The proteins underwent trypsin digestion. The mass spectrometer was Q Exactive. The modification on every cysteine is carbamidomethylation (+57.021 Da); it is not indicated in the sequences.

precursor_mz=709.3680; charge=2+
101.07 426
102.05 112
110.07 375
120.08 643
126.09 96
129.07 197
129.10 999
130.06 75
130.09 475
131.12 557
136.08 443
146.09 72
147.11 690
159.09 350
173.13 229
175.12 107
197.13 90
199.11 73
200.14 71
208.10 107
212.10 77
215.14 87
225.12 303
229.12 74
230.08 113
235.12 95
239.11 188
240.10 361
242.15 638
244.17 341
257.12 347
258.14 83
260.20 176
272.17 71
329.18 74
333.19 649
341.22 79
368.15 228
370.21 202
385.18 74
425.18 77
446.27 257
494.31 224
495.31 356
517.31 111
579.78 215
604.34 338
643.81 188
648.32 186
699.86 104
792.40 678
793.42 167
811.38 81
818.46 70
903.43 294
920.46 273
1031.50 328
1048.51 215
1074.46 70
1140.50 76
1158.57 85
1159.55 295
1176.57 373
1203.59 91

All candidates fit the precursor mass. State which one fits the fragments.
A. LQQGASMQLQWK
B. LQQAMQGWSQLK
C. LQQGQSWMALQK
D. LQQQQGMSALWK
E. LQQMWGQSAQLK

D, that is, LQQQQGMSALWK.

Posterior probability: 0.99
Explained peaks: 101.07: Q immonium | 129.10: y1-H2O | 130.09: y1-NH3 | 147.11: y1 | 159.09: W immonium | 225.12: b2-NH3 | 242.15: b2 | 257.12: internal QQ | 333.19: y2 | 370.21: b3 | 385.18: internal QQQ | 446.27: y3 | 517.31: y4 | 579.78: y10-H2O++ | 604.34: y5 | 643.81: y11-H2O++ | 792.40: y7 | 903.43: y8-NH3 | 920.46: y8 | 1031.50: y9-NH3 | 1048.51: y9 | 1158.57: y10-H2O | 1159.55: y10-NH3 | 1176.57: y10